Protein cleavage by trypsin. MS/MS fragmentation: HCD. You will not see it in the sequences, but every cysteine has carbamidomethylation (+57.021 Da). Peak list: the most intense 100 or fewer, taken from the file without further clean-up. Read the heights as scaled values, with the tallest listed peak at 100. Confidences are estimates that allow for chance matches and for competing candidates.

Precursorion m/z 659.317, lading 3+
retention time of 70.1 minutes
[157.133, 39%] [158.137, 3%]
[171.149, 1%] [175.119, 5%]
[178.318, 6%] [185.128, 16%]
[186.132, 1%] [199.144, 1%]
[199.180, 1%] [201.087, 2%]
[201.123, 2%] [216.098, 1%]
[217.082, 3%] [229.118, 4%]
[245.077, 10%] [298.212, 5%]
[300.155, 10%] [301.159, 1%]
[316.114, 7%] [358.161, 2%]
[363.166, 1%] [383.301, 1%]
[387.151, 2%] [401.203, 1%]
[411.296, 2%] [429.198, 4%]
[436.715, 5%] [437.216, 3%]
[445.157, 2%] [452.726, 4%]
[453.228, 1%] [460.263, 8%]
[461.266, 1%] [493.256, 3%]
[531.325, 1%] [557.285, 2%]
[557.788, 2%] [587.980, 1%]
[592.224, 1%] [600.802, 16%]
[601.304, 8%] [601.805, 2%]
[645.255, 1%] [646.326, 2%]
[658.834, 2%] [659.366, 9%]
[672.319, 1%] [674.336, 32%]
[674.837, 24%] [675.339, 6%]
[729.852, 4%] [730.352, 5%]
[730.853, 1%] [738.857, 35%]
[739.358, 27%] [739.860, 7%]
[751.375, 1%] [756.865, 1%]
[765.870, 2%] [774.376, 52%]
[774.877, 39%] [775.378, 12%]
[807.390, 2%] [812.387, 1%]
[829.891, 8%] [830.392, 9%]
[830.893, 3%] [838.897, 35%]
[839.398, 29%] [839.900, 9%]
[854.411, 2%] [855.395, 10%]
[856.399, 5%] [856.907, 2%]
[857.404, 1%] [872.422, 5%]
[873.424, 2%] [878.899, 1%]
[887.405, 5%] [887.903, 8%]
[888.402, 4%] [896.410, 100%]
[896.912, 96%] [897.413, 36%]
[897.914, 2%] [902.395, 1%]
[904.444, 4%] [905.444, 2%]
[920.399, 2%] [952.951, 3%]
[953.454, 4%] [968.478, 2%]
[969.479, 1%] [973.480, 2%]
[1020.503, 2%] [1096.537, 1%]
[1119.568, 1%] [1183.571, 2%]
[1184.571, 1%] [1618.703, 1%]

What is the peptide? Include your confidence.
ALDEAEFSQLPEADRER (almost certain)

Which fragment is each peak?
175.119 y1; 460.263 y3; 646.326 y5; 872.422 y7; 436.715 y7^2; 493.256 y8^2; 557.285 y9^2; 600.802 y10^2; 674.336 y11^2; 738.857 y12^2; 774.376 y13^2; 838.897 y14^2; 896.410 y15^2; 952.951 y16^2; 185.128 b2; 300.155 b3; 429.198 b4; 854.411 y7-H2O; 855.395 y7-NH3; 968.478 y8-NH3; 1096.537 y9-NH3; 729.852 y12-H2O^2; 765.870 y13-NH3^2; 829.891 y14-H2O^2; 887.405 y15-H2O^2; 887.903 y15-NH3^2; 1183.571 b11-H2O; 157.133 a2; 401.203 a4; 201.087 internal EA; 201.123 internal LD-CO; 216.098 internal SQ; 217.082 internal DE-CO; 229.118 internal LD; 245.077 internal DE; 316.114 internal DEA; 358.161 internal LDE; 363.166 internal FSQ; 445.157 internal DEAE; 158.137 a2 13C; 186.132 b2 13C; 301.159 b3 13C; 437.216 y7^2 13C; 461.266 y3 13C; 557.788 y9^2 13C; 601.304 y10^2 13C; 601.805 y10^2 13C2; 674.837 y11^2 13C; 675.339 y11^2 13C2; 730.352 y12-H2O^2 13C; 730.853 y12-H2O^2 13C2; 739.358 y12^2 13C; 739.860 y12^2 13C2; 774.877 y13^2 13C; 775.378 y13^2 13C2; 830.392 y14-H2O^2 13C; 830.893 y14-H2O^2 13C2; 839.398 y14^2 13C; 839.900 y14^2 13C2; 856.399 y7-NH3 13C; 857.404 y7-NH3 13C2; 873.424 y7 13C; 888.402 y15-NH3^2 13C; 896.912 y15^2 13C; 897.413 y15^2 13C2; 897.914 y15^2 13C3; 953.454 y16^2 13C; 969.479 y8-NH3 13C; 1184.571 b11-H2O 13C

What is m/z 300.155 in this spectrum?
Ion: b3. m/z: 300.155. Corresponds to the first 3 residues (ALD), charge 1+.